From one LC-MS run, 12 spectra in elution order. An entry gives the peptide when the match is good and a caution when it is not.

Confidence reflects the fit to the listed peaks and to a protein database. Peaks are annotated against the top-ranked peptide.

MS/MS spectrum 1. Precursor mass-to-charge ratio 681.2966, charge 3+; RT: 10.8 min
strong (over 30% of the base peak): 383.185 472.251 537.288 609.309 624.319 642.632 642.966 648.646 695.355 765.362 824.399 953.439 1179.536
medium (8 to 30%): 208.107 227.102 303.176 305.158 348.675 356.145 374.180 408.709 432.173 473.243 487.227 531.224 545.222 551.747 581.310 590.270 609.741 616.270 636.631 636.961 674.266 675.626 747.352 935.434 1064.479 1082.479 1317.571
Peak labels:
mz,ion
303.18,y2 +QR
537.29,y4 +PH
624.32,y5 +S
695.36,y6 +A
824.40,y7 +E
953.44,y8 +E
1082.48,y9 +E
1179.54,y10 +P
590.27,y10++
472.25,b4
609.31,b5 +H
305.16,b5++
348.68,b6++ +S
432.17,b7++ +S[Phospho]
545.22,b9++ +PE
609.74,b10++ +E
674.27,b11++ +E
935.43,y8-H2O
1064.48,y9-H2O
765.36,b7-H3PO4
383.19,b7-H3PO4++
581.31,a5
227.10,int PE
356.15,int PEE
Sequences that fit:
* RVSEHSS[Phospho]PEEEASPHQR, good, 90%
* RVSEHS[Phospho]SPEEEASPHQR, speculative, 5%
Mods: phosphorylation on S7; Precursor mass error: +1.4 ppm; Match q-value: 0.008; Protein: Protein phosphatase 1 regulatory subunit 1B (Ppp1r1b, Q60829); Protein positions: 40-56

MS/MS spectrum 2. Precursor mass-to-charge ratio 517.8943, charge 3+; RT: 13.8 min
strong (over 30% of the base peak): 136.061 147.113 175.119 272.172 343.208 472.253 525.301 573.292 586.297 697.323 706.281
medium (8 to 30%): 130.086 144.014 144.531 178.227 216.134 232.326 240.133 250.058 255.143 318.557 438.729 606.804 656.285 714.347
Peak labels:
mz,ion
175.12,y1 +R
272.17,y2 +P
343.21,y3 +A
472.25,y4 +E
586.30,y5 +N
714.35,y6 +Q
255.14,y2-NH3
697.32,y6-NH3
Sequences that fit:
* AGSS[Phospho]PTQGAQNEAPR as its M+1 isotope, tentative, 60%
* AGSSPT[Phospho]QGAQNEAPR as its M+1 isotope, speculative, 15%
* AGS[Phospho]SPTQGAQNEAPR as its M+1 isotope, speculative, 10%
Protein: Transcription factor 20 (Tcf20, Q9EPQ8); Protein positions: 585-599

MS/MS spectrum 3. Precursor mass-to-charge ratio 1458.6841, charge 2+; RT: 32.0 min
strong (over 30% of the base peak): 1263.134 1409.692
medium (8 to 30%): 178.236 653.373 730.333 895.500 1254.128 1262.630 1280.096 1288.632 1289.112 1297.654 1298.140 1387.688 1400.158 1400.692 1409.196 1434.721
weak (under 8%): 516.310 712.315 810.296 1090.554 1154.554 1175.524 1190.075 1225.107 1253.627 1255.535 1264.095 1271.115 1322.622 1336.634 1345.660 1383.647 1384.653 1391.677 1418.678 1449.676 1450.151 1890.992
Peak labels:
mz,ion
516.31,y4
653.37,y5 +H
895.50,y7 +EL
1434.72,y12
1262.63,y22++
1253.63,y22-H2O++
1254.13,y22-NH3++
730.33,b7-H3PO4
810.30,b7-H2O
1409.20,parent-H3PO4++
1449.68,parent-NH3++
1263.13,y22++ isotope
1409.69,parent-H3PO4++ isotope
Sequences that fit:
* S[Phospho]HSPTHTPTPETKPPTEDELHQQIK as its M+1 isotope, tentative, 60%
* SHS[Phospho]PTHTPTPETKPPTEDELHQQIK as its M+1 isotope, speculative, 25%
* something else, speculative, 15%
Protein: Regulator of G-protein signaling 7 (Rgs7, O54829); Protein positions: 239-263

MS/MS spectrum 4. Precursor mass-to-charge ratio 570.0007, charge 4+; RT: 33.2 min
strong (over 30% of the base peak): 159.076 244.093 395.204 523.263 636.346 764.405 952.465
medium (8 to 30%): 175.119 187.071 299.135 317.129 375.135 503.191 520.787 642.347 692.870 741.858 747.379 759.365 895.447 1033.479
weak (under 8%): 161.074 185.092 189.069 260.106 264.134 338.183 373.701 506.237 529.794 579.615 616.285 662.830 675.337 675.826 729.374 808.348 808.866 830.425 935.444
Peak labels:
mz,ion
175.12,y1 +R
729.37,y7
830.43,y8 +T
808.35,y15++
159.08,b2 +SA
759.37,y15-H3PO4++
Sequences that fit:
* SAAYN[Deamidated]GPPAS[Phospho]PSHETGAFAHAR, tentative, 50%
* SAAYNGPPAS[Phospho]PSHETGAFAHAR as its M+1 isotope, speculative, 10%
* something else, tentative, 40%

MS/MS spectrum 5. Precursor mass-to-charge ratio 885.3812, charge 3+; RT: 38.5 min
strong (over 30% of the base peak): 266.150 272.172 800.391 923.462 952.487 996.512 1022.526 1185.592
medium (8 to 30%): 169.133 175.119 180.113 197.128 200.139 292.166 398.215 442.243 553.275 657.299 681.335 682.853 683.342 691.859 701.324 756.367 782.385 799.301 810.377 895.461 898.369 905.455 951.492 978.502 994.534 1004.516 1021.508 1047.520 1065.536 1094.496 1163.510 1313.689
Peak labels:
mz,ion
175.12,y1 +R
272.17,y2 +P
799.30,y7
898.37,y8 +V
1094.50,y10 +PV
200.14,b2 +AK
553.28,b5 +TDH
681.34,b7 +GA
810.38,b8 +E
923.46,b9 +I
1022.53,b10 +V
442.24,y4-H3PO4
701.32,y7-H3PO4
800.39,y8-H3PO4
996.51,y10-H3PO4
1163.51,y11-H3PO4
905.46,b9-H2O
1004.52,b10-H2O
782.39,a8
895.46,a9
994.53,a10
169.13,int PV-CO
197.13,int PV
Sequences that fit:
* AKTDHGAEIVY[Phospho]KS[Phospho]PVVSGDTS[Phospho]PR, good, 90%
Mods: phosphorylation on Y11, phosphorylation on S13 and phosphorylation on S21; Precursor mass error: -0.4 ppm; Protein: Microtubule-associated protein tau (Mapt, P10637); Protein positions: 676-698

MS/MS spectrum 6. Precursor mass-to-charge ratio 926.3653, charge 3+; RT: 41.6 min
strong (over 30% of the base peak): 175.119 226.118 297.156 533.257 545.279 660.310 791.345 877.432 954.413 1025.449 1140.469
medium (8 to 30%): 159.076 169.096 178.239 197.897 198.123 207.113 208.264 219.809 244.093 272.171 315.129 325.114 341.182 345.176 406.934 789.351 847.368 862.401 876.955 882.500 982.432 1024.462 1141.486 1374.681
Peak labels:
mz,ion
175.12,y1 +R
545.28,y5
660.31,y6 +D
791.35,y7 +M
954.41,y8 +Y
1025.45,y9 +A
1140.47,y10 +D
1141.49,b11
341.18,b4-H3PO4
244.09,int QD
315.13,int AQD
Sequences that fit:
* LSS[Phospho]AVEAQSSTES[Phospho]AQDAYMDGQGQR as its M+1 isotope, speculative, 15%
* LS[Phospho]SAVEAQSSTES[Phospho]AQDAYMDGQGQR as its M+1 isotope, speculative, 10%
* LSSAVEAQS[Phospho]STES[Phospho]AQDAYMDGQGQR as its M+1 isotope, speculative, 10%
* LSS[Phospho]AVEAQS[Phospho]STESAQDAYMDGQGQR as its M+1 isotope, speculative, 5%
* something else, tentative, 60%

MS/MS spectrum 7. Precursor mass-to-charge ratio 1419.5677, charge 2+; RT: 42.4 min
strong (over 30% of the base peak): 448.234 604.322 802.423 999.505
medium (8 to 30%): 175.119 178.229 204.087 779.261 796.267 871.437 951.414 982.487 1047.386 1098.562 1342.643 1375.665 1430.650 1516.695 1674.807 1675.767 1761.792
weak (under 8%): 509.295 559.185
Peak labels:
mz,ion
175.12,y1 +R
448.23,y3 +C[Carbamidomethyl]L
604.32,y5 +GV
802.42,y7 +PT
871.44,y8-H3PO4
951.41,y8-H2O
999.51,y9-H3PO4
1098.56,y10-H3PO4
1342.64,y12-H3PO4
1516.70,y14-H3PO4
1761.79,y17-H3PO4
559.19,b6-H2O
Sequences that fit:
* MGSDGESDQASGTSSDEVQS[Phospho]PTGVC[Carbamidomethyl]LR as its M+1 isotope, good, 90%
Mods: phosphorylation on S20 and carbamidomethylation on C25; Protein: Cyclin-dependent kinase 17 (Cdk17, Q8K0D0); Protein positions: 103-129

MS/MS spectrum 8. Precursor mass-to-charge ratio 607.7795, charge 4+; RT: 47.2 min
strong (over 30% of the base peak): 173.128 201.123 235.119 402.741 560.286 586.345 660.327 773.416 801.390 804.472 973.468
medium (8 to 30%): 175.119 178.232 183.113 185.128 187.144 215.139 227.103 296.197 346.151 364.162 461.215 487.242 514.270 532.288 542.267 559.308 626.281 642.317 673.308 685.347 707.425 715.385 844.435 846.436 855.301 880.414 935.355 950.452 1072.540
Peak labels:
mz,ion
175.12,y1 +R
586.35,y4 +PWK
715.39,y5 +E
844.44,y6 +E
973.47,y7 +E
487.24,y7++
1072.54,y8 +V
201.12,b2 +VT
880.41,y15-H3PO4++
183.11,b2-H2O
296.20,b3-H2O
173.13,a2
Sequences that fit:
* VTLAAN[Deamidated]GKS[Phospho]ADC[Carbamidomethyl]SVEEEPWKR, tentative, 50%
* VTLAANGKS[Phospho]ADC[Carbamidomethyl]SVEEEPWKR as its M+1 isotope, speculative, 25%
* VTLAANGKSADC[Carbamidomethyl]S[Phospho]VEEEPWKR as its M+1 isotope, speculative, 10%
Protein: Excitatory amino acid transporter 2 (Slc1a2, P43006); Protein positions: 550-570

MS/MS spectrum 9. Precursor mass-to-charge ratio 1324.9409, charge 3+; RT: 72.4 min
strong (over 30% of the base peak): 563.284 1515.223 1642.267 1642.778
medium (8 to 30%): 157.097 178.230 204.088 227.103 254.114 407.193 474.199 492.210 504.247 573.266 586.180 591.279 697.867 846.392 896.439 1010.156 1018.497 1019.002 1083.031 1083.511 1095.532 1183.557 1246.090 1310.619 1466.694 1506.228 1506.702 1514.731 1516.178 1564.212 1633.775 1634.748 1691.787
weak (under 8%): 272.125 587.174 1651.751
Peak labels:
mz,ion
697.87,y13++
896.44,y18++
1018.50,y20++ +PF
1083.03,y21++ +E
1642.78,y32++
272.13,b3 +SPS
492.21,b5 +YG
591.28,b6 +V
846.39,b9 +PSA
1506.70,y14-NH3
1246.09,y25-H3PO4++
1310.62,y26-H3PO4++
1514.73,y30-H3PO4++
1642.27,y33-H3PO4++
1691.79,y34-H3PO4++
254.11,b3-H2O
474.20,b5-H2O
573.27,b6-H2O
157.10,a2
563.28,a6
227.10,int EP
407.19,int SYGV
504.25,int PSYGV
1019.00,y20++ isotope
1515.22,y30-H3PO4++ isotope
Sequences that fit:
* SPSYGVPSAPPTLEGS[Phospho]AEEPFPGGGEGPRPGPSSEQLNR as its M+1 isotope, tentative, 55%
* SPSYGVPSAPPT[Phospho]LEGSAEEPFPGGGEGPRPGPSSEQLN[Deamidated]R, speculative, 25%
* SPSYGVPSAPPT[Phospho]LEGSAEEPFPGGGEGPRPGPSSEQ[Deamidated]LNR, speculative, 5%
Protein: Mitochondrial outer membrane protein SLC25A46 (Slc25a46, Q9CQS4); Protein positions: 61-99

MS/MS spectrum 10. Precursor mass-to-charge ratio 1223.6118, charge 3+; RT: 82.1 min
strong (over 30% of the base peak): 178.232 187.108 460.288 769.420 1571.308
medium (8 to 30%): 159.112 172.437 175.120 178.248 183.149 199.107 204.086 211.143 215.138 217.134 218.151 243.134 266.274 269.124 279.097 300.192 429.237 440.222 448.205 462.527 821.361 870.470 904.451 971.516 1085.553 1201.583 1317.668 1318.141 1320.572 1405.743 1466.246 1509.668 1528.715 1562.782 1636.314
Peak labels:
mz,ion
175.12,y1 +R
460.29,y4 +ALT
769.42,y7 +PPD
870.47,y8 +T
971.52,y9 +T
1085.55,y10 +N
187.11,b2 +SV
300.19,b3 +I
429.24,b4 +E
1317.67,y25-H3PO4++
1466.25,y28-H3PO4++
1562.78,y29-H2O++
1571.31,y30-H3PO4++
159.11,a2
183.15,int PL-CO
199.11,int TP
211.14,int PL
215.14,int LT
243.13,int IE
Sequences that fit:
* SVIEPLPVTPTRDVATSPISPT[Phospho]EN[Deamidated]NTTPPDALTR as its M+1 isotope, fair, 80%
* SVIEPLPVTPTRDVATSPISPT[Phospho]ENN[Deamidated]TTPPDALTR as its M+1 isotope, speculative, 5%
* something else, speculative, 15%
Protein: Serine/threonine-protein kinase PAK 1 (Pak1, O88643); Protein positions: 204-237

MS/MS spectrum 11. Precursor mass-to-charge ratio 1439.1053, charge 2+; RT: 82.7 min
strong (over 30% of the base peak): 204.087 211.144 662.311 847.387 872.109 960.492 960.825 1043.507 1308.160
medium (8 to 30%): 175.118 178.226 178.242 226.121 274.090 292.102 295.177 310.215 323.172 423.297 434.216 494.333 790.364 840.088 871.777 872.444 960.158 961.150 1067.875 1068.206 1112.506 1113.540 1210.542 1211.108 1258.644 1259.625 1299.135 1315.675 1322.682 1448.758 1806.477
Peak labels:
mz,ion
175.12,y1 +R
434.22,y4 +GMA
662.31,y6 +PM
790.36,y7 +Q
847.39,y8 +G
1043.51,y10 +PV
211.14,b2 +IP
423.30,b4 +IV
494.33,b5 +A
1322.68,y13-H3PO4
Sequences that fit:
* IPIVAQNS[Phospho]EEES[Phospho]PLS[Phospho]PVGQPMGMAR, fair, 80%
* something else, speculative, 20%

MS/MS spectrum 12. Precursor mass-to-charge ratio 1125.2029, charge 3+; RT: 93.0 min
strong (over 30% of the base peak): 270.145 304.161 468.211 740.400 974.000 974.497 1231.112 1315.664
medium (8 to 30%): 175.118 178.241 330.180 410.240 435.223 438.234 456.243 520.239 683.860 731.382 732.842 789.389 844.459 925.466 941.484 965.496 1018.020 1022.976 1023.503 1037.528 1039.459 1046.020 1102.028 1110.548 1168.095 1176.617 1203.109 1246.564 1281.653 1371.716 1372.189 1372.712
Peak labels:
mz,ion
175.12,y1 +R
304.16,y2 +E
1039.46,y8
520.24,y8++
732.84,y12++
789.39,y13++ +L
1022.98,y18++
435.22,b4
941.48,y8-H3PO4
683.86,y12-H3PO4++
740.40,y13-H3PO4++
925.47,y17-H3PO4++
974.00,y18-H3PO4++
1046.02,y20-H3PO4++
1110.55,y21-H3PO4++
1231.11,y24-H3PO4++
270.15,b3-H2O
844.46,b9-H3PO4
1372.19,b27-H3PO4++
468.21,int PPSAD
974.50,y18-H3PO4++ isotope
Sequences that fit:
* STVFLS[Phospho]VGAIEGSPPSADLPSLQPSRS[Phospho]IDER as its M+1 isotope, tentative, 40%
* STVFLS[Phospho]VGAIEGSPPSADLPSLQPS[Phospho]RSIDER as its M+1 isotope, speculative, 30%
* S[Phospho]TVFLSVGAIEGSPPSADLPSLQPSRS[Phospho]IDER as its M+1 isotope, speculative, 5%
* S[Phospho]TVFLSVGAIEGSPPSADLPSLQPS[Phospho]RSIDER as its M+1 isotope, speculative, 5%
* something else, speculative, 20%

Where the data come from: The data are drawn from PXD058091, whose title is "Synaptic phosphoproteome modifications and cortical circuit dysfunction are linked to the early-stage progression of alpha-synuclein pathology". Species: Mus musculus. Sample details: strain: C57; material: sensorimotor cortex homogenate; treatment: alpha-synuclein preformed fibrils; time: 3 months post-injection; extract: phosphopeptide enrichment (PolyMAC). Digest: trypsin. Peptides were fragmented with HCD and the spectra were recorded on Orbitrap Fusion Lumos.